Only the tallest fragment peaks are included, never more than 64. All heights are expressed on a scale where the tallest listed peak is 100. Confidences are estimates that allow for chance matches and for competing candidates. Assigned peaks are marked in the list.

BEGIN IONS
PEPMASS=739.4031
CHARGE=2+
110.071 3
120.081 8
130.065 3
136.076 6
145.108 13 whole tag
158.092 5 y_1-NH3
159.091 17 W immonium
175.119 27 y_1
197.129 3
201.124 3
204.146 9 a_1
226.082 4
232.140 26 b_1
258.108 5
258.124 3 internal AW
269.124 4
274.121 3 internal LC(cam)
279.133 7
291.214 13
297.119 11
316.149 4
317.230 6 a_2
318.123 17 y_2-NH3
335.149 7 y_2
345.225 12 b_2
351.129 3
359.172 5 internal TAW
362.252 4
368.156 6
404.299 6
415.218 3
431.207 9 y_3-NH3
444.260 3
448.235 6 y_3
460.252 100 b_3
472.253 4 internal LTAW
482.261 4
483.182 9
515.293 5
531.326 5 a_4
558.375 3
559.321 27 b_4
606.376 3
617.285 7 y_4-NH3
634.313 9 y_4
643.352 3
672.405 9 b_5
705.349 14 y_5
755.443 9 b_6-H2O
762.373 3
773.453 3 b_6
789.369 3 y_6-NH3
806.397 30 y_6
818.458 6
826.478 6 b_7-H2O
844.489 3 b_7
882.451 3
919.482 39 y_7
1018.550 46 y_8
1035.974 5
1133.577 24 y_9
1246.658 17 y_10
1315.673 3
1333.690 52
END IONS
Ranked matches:
1. (itraq4)-SLDVLTAWLC(cam)R, secure
Modified residues: an iTRAQ 4-plex tag on the N-terminus and carbamidomethylation on C10
Formula: C63[13C]3H108N17[15N]O18S
Theoretical neutral mass: 1476.7881 Da
Error: +2.4 ppm
Explained intensity: 72%
Backbone bonds with an ion: 10 of 10
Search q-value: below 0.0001
Source protein: Torsin-3A (Tor3a, Q9ER38)
Taxon: Mus musculus
Observed mass: 1476.792 Da

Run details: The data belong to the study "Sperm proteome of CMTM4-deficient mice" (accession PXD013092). The sample material stems from Mus musculus. The protease used was trypsin. Mass spectrometer used: Q Exactive.